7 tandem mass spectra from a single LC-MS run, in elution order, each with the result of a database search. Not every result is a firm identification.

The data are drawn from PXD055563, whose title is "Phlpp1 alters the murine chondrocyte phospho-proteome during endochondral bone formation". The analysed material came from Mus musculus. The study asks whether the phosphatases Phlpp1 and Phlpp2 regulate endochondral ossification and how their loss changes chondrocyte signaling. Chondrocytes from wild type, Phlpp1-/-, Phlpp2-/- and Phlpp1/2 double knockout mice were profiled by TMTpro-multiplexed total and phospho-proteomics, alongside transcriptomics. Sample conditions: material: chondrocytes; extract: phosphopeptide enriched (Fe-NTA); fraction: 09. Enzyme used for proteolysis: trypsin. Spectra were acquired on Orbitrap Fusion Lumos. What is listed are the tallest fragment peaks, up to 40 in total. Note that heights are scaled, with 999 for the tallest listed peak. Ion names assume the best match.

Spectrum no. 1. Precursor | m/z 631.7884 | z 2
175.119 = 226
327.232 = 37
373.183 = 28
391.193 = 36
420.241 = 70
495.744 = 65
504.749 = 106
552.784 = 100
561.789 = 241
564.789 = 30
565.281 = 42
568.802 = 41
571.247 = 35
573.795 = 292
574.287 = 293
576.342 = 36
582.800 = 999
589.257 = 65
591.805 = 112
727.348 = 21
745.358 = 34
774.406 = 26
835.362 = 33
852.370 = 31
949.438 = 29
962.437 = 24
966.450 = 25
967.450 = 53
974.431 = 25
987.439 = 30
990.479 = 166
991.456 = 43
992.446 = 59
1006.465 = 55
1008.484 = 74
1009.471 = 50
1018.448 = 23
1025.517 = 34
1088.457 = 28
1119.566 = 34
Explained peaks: 175.119 y1, 373.183 y3-18, 391.193 y3, 420.241 b1, 495.744 b6-98^2, 576.342 b2, 582.800 prec-98^2, 589.257 y5-98, 745.358 y6-98, 774.406 b4-98, 990.479 b6-98, 1088.457 b6
Potential peptides:
  [TMTpro]-DRS[Phospho]ETDR	0.95
Chemical formula: C40[13C]7H81N14[15N]2O22P
Precursor mass error: -0.2 ppm
Explained intensity: 47%
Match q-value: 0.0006

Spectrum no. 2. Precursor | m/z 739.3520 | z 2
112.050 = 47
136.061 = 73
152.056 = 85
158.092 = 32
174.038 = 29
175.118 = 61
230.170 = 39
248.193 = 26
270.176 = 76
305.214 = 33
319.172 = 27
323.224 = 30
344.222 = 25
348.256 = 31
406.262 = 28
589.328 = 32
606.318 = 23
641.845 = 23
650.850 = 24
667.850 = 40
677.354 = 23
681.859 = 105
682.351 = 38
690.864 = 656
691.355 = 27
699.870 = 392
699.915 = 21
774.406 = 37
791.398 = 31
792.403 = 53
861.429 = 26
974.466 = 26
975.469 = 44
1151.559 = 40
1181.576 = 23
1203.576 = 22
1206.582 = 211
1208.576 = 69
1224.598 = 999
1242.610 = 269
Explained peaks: 158.092 y1-17, 175.118 y1, 305.214 intact tag, 319.172 y3, 406.262 b1, 589.328 b3-98, 606.318 y6, 677.354 y7, 774.406 b5-98, 791.398 y8, 861.429 b6-98, 974.466 y10-98
Potential peptides:
  [TMTpro]-TNS[Phospho]NASTVSGR	0.90
Chemical formula: C49[13C]7H98N17[15N]2O25P
Precursor mass error: +0.0 ppm
Explained intensity: 10%
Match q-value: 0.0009

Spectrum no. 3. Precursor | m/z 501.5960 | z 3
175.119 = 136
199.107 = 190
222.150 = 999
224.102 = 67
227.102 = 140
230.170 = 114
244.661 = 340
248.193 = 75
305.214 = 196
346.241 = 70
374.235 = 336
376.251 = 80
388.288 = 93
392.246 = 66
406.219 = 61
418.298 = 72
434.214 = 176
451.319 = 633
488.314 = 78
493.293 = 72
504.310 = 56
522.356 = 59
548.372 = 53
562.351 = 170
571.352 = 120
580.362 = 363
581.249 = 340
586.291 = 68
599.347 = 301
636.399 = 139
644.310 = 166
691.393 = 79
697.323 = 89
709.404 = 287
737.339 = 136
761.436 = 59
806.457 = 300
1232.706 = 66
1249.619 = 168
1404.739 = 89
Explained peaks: 305.214 intact tag, 451.319 y1, 562.351 y2-18, 580.362 y2, 599.347 b3-98, 691.393 y3-18, 697.323 b3, 709.404 y3, 806.457 y4
Potential peptides:
  [TMTpro]-S[Phospho]PQPEEK[TMTpro]	0.99
Chemical formula: C50[13C]14H106N11[15N]4O23P
Precursor mass error: -0.9 ppm
Explained intensity: 34%
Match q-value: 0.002

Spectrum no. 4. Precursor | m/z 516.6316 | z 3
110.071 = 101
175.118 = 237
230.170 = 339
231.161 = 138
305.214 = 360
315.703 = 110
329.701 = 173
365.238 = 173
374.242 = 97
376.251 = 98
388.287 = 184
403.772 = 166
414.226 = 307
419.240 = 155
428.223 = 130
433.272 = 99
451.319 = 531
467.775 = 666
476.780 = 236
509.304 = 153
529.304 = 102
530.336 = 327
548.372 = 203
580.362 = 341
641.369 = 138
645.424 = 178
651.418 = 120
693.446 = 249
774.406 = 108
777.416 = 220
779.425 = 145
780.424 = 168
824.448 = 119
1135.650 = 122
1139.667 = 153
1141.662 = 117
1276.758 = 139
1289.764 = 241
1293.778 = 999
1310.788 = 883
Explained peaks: 231.161 b1^2, 305.214 intact tag, 329.701 b3-98^2, 428.223 b4^2, 451.319 y1, 530.336 b2-98, 580.362 y2, 693.446 y3
Potential peptides:
  [TMTpro]-RS[Phospho]QVIEK[TMTpro]	0.99
Chemical formula: C52[13C]14H117N14[15N]4O21P
Precursor mass error: +0.0 ppm
Explained intensity: 24%
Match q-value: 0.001

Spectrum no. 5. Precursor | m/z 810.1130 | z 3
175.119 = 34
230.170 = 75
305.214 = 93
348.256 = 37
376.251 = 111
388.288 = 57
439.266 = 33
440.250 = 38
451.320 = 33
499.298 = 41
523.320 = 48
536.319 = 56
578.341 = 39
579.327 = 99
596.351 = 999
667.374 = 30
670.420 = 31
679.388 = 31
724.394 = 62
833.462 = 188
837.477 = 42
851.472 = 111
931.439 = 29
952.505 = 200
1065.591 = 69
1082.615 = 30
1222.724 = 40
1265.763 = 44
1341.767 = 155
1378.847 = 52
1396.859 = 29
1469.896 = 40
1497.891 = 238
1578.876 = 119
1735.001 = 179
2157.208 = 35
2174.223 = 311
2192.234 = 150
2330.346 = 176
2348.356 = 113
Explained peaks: 175.119 y1, 305.214 intact tag, 348.256 a1, 376.251 b1, 499.298 y5, 523.320 b2, 579.327 y6-17, 596.351 y6, 667.374 b4, 679.388 y7-98, 724.394 b5, 833.462 y9-98, 837.477 b6, 931.439 y9, 952.505 b7, 1065.591 b8, 1265.763 y10-98, 1378.847 y11-98, 1469.896 a9, 1497.891 b9, 1735.001 b12-98
Potential peptides:
  [TMTpro]-AFGSGIDIK[TMTpro]PGT[Phospho]PPIGGR	0.99
Chemical formula: C94[13C]14H177N24[15N]4O32P
Precursor mass error: -0.0 ppm
Explained intensity: 62%
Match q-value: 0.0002

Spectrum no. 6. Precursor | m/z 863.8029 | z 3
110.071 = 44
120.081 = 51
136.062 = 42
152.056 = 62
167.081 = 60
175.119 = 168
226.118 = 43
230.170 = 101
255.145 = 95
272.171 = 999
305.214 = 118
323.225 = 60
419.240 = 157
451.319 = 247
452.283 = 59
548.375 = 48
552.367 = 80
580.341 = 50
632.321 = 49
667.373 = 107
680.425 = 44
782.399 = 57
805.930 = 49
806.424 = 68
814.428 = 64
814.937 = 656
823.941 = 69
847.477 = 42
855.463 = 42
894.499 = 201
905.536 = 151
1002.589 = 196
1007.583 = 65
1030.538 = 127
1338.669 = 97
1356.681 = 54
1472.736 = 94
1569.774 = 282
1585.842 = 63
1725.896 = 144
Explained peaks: 120.081 imm. F, 305.214 intact tag, 451.319 y1, 452.283 b1, 552.367 y2, 580.341 b2, 667.373 b3, 680.425 y3, 894.499 b5, 905.536 y5, 1002.589 y6, 1007.583 b6
Potential peptides:
  [TMTpro]-FQSVQIQATLS[Phospho]PPQQTK[TMTpro]	0.80
  [TMTpro]-FQSVQIQAT[Phospho]LSPPQQTK[TMTpro]	0.15

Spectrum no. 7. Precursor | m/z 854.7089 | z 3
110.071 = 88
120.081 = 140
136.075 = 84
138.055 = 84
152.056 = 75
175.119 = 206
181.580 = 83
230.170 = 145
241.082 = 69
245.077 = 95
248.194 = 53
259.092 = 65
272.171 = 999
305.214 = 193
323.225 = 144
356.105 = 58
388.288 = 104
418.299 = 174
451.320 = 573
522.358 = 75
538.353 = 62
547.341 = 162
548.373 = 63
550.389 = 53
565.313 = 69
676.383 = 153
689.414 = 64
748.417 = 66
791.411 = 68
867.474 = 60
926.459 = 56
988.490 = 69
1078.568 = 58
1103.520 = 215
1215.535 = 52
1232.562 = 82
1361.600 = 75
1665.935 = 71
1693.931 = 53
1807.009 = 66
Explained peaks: 175.119 y1, 241.082 int EE-18, 245.077 int ED, 259.092 int EE, 272.171 y2, 305.214 intact tag, 418.299 b1, 547.341 b2, 676.383 b3, 791.411 b4, 926.459 y8-64, 988.490 b6-98
Potential peptides:
  [TMTpro]-LEEDS[Phospho]QDEEIEM[Oxidation]LVDDPR	0.99
Chemical formula: C96[13C]7H166N23[15N]2O46PS
Precursor mass error: -0.2 ppm
Explained intensity: 45%
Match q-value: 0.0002